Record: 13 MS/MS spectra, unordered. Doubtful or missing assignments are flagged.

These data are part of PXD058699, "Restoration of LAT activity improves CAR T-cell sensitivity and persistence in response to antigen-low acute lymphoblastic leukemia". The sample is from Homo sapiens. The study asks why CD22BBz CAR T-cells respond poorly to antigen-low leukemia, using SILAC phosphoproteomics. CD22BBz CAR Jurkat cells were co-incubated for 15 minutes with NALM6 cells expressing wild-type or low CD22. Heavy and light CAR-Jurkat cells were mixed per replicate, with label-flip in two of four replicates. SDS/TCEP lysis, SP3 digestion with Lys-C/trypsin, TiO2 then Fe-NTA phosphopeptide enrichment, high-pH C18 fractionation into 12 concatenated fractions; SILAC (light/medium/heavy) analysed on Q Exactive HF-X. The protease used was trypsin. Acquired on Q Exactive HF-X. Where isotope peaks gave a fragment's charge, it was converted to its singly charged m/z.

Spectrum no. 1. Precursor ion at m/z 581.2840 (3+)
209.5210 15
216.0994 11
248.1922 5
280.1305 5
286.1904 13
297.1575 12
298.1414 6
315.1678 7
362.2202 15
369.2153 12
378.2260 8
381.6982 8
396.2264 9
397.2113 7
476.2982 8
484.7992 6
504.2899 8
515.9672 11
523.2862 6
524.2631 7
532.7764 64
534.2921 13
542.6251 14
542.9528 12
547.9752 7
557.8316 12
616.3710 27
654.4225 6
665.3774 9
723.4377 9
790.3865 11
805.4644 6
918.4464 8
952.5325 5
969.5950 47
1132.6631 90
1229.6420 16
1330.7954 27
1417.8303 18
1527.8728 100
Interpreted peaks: 286.1904 y4^2+, 216.0994 b2, 315.1678 b3, 534.2921 y9-H3PO4^2+, 297.1575 b3-H2O, 298.1414 b3-NH3, 396.2264 b4-H2O, 397.2113 b4-NH3, 805.4644 b8-H2O
Leading candidate: QSVVYGGK[+4.0251]S[+79.9663]T[+79.9663]IR[+6.0201]DR[+6.0201]
Assignment confidence: 35%

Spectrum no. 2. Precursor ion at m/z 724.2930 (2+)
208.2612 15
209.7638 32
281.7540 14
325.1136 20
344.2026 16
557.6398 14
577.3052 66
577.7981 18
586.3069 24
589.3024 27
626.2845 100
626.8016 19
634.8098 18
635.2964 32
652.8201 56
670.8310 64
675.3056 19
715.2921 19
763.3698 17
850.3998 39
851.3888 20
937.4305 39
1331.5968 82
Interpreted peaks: 589.3024 y5, 763.3698 y7, 850.3998 y8, 937.4305 y9, 675.3056 parent-H3PO4^2+, 715.2921 parent-H2O^2+
Leading candidate: QSS[+79.9663]GASSSSFSSSR[+6.0201]
Assignment confidence: 50%
Close rivals: QS[+79.9663]SGASSSSFSSSR[+6.0201] (confidence 35%)

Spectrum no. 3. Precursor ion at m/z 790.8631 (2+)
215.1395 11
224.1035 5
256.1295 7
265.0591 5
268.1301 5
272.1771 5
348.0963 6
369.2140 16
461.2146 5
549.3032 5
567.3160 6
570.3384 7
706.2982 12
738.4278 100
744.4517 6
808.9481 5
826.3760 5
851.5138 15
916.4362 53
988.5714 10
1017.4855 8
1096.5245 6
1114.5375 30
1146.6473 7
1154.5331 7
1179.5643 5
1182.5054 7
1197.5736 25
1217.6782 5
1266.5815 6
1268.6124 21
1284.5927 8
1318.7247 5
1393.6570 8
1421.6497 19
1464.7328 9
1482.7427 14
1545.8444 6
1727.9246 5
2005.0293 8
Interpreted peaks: 461.2146 y4, 706.2982 y7, 916.4362 y9, 1017.4855 y10, 1114.5375 y11, 215.1395 b2, 1096.5245 y11-H2O, 1197.5736 y12-H3PO4, 1268.6124 y13-H3PO4, 369.2140 b4-H3PO4, 567.3160 b6-H3PO4
Leading candidate: LTAT[+79.9663]PTPLGGMTGFH
Assignment confidence: 99%
Share of listed intensity explained: 39%
Stretches of unproven order: L1-T2, A3-T4, P7-L8, G9-M11, T12-H15

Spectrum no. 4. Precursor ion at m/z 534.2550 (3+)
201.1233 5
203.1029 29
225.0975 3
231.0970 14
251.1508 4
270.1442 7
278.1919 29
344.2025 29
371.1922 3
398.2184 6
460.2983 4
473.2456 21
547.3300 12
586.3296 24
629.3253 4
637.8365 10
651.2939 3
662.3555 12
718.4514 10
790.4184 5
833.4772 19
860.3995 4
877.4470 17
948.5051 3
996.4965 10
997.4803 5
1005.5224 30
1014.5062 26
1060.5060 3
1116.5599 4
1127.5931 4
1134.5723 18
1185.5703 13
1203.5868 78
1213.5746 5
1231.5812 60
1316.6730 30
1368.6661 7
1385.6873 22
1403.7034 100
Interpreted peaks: 344.2025 y2, 473.2456 y3, 586.3296 y4, 718.4514 y5, 833.4772 y6, 948.5051 y7, 1005.5224 y8, 1134.5723 y9, 651.2939 y10^2+, 1116.5599 y9-H2O, 1203.5868 y10-H3PO4, 1316.6730 y11-H3PO4, 1403.7034 y12-H3PO4, 201.1233 int(SI)
Leading candidate: VSIS[+79.9663]EGDDK[+4.0251]IEYR[+6.0201]
Assignment confidence: 80%
Close rivals: VS[+79.9663]ISEGDDK[+4.0251]IEYR[+6.0201] (confidence 20%)

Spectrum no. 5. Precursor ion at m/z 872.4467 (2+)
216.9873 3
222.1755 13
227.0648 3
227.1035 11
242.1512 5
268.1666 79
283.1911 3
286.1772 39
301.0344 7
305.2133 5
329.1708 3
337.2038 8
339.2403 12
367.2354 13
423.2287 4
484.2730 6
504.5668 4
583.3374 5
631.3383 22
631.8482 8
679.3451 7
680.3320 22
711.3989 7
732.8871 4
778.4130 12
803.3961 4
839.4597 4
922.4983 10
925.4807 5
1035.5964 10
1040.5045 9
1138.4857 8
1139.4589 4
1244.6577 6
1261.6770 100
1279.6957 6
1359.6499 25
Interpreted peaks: 222.1755 y2, 337.2038 y3, 484.2730 y4, 583.3374 y5, 711.3989 y6, 839.4597 y7, 1359.6499 y11, 680.3320 y11^2+, 286.1772 b3, 922.4983 y8-H3PO4, 1261.6770 y11-H3PO4, 631.3383 y11-H3PO4^2+, 268.1666 b3-H2O, 367.2354 b4-H2O, 227.1035 int(PE)
Leading candidate: ALTVPELT[+79.9663]QQVFDAK[+4.0251]
Assignment confidence: 99%
Share of listed intensity explained: 73%
Stretches of unproven order: A1-T3, P5-T8, A14-K15

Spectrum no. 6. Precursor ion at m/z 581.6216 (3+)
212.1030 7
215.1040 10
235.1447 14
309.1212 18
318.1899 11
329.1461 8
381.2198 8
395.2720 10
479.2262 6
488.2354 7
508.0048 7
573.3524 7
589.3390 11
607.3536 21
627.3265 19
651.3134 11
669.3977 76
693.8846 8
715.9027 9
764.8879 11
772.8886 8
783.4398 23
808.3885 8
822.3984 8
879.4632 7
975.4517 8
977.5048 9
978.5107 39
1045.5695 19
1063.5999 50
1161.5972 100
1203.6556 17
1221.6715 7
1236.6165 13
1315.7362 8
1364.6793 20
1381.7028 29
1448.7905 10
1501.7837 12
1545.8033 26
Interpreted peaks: 395.2720 y3, 607.3536 y5, 651.3134 y10^2+, 764.8879 y12^2+, 822.3984 y13^2+, 215.1040 b2, 329.1461 b3, 589.3390 y5-H2O, 1203.6556 y10-H3PO4, 715.9027 y12-H3PO4^2+, 1545.8033 y13-H3PO4
Leading candidate: VDNLTYR[+6.0201]TS[+79.9663]PDTLR[+6.0201]
Assignment confidence: 75%
Close rivals: VDNLTYR[+6.0201]T[+79.9663]SPDTLR[+6.0201] (confidence 10%)

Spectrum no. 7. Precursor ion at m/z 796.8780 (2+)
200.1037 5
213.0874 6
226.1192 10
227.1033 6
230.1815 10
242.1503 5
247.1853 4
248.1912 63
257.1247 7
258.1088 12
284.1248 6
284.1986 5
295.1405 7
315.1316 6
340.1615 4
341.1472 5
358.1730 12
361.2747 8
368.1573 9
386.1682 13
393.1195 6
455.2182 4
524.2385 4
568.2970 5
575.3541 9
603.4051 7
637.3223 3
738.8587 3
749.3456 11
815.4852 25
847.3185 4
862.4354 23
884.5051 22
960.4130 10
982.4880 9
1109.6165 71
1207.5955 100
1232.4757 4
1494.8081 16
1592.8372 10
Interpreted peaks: none made
Leading candidate: unidentified

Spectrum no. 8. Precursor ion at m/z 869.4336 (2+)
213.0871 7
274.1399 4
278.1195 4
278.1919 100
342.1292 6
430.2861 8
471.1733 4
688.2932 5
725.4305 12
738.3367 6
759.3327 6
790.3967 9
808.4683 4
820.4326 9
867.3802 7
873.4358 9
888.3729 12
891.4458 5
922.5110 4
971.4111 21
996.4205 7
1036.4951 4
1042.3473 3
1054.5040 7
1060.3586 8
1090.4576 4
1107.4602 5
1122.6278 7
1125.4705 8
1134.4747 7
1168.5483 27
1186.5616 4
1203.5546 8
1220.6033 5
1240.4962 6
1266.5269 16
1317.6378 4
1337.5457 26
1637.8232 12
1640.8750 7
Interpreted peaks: 725.4305 y6, 1220.6033 y10, 274.1399 b3, 808.4683 y7-H3PO4, 922.5110 y8-H3PO4, 1122.6278 y10-H3PO4, 1203.5546 y10-NH3, 996.4205 b9-NH3, 820.4326 parent-H3PO4^2+
Leading candidate: SVSMLSLNT[+79.9663]PNSNR[+6.0201]K[+4.0251]
Assignment confidence: 90%
Share of listed intensity explained: 14%
Stretches of unproven order: S1-S3, M4-L5, S6-T9, P10-K15

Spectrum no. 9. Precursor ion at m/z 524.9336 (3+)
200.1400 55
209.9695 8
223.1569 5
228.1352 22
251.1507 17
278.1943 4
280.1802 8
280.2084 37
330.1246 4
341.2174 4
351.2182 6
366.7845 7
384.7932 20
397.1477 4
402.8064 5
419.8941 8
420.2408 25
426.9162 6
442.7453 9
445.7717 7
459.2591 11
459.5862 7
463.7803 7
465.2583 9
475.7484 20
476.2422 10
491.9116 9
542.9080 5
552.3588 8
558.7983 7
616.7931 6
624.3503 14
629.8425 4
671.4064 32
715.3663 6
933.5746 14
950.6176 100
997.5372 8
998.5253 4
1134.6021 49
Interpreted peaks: 280.1802 y2, 351.2182 y3, 476.2422 y8^2+, 616.7931 y11^2+, 228.1352 b2, 341.2174 b3, 420.2408 y4-H3PO4, 552.3588 y5-H3PO4, 997.5372 y10-H3PO4, 1134.6021 y11-H3PO4, 624.3503 y12-H3PO4^2+, 200.1400 a2, 397.1477 int(HGSD)
Leading candidate: NIIHGSDSVK[+4.0251]S[+79.9663]AEK[+4.0251]
Assignment confidence: 70%
Close rivals: NIIHGSDS[+79.9663]VK[+4.0251]SAEK[+4.0251] (confidence 5%)

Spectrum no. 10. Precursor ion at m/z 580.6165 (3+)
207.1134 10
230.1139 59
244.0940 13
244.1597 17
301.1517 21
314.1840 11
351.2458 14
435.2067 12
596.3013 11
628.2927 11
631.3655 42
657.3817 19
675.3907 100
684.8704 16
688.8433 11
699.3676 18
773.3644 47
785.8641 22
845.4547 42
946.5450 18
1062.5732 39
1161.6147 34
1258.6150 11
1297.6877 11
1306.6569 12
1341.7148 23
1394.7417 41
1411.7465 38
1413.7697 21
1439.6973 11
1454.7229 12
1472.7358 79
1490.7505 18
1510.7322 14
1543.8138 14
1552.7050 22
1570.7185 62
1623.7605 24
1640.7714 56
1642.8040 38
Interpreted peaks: 351.2458 y3, 773.3644 y7, 1439.6973 y12, 1510.7322 y13, 230.1139 b2, 301.1517 b3, 675.3907 y7-H3PO4, 1258.6150 y11-H2O, 1341.7148 y12-H3PO4
Leading candidate: TQAYQDQK[+4.0251]PGTS[+79.9663]GLR[+6.0201]
Assignment confidence: 35%
Close rivals: TQAYQDQK[+4.0251]PGT[+79.9663]SGLR[+6.0201] (confidence 30%)

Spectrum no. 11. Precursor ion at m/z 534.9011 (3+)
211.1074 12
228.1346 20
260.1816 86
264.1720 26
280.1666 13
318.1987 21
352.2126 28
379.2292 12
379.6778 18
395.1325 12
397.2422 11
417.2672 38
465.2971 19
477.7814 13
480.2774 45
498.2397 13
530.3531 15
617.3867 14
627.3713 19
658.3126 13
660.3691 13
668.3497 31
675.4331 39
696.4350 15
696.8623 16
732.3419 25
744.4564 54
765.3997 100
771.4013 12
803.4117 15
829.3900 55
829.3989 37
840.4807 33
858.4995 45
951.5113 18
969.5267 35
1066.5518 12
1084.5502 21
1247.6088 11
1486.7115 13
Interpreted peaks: 318.1987 y2, 417.2672 y3, 530.3531 y4, 617.3867 y5, 696.4350 y6-H2O, 840.4807 y8-H3PO4, 969.5267 y9-H3PO4, 1084.5502 y10-H3PO4, 1247.6088 y11-H3PO4
Leading candidate: QEYDES[+79.9663]GPSIVHR[+6.0201]
Assignment confidence: 50%
Close rivals: QEY[+79.9663]DESGPSIVHR[+6.0201] (confidence 30%); QEYDESGPS[+79.9663]IVHR[+6.0201] (confidence 10%)

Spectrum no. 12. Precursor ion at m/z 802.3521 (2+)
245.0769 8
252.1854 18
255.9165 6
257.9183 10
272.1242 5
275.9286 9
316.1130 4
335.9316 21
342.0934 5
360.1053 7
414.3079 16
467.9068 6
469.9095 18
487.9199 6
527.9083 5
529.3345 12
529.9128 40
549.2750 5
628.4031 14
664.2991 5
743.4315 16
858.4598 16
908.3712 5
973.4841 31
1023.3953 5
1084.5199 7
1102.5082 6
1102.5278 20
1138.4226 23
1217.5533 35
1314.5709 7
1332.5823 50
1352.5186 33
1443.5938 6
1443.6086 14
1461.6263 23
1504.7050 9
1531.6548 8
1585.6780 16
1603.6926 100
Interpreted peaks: 252.1854 y2, 549.2750 b5, 664.2991 b6, 908.3712 b8, 1023.3953 b9, 1138.4226 b10, 1352.5186 b12, 1603.6926 parent
Leading candidate: R[+6.0201]AAEDDEDDDVDTK[+4.0251]
Assignment confidence: 90%
Share of listed intensity explained: 30%
Stretches of unproven order: R1-D5, E7-D8, V11-D12, T13-K14

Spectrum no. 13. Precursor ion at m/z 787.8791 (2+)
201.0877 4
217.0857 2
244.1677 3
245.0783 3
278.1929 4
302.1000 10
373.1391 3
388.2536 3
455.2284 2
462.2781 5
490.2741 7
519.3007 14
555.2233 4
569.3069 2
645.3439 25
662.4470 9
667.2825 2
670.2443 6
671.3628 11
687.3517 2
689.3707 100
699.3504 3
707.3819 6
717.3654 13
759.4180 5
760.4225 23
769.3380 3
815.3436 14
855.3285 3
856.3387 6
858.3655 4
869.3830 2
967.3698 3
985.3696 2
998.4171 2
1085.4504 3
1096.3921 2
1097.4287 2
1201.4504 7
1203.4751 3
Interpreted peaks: none made
Leading candidate: not identified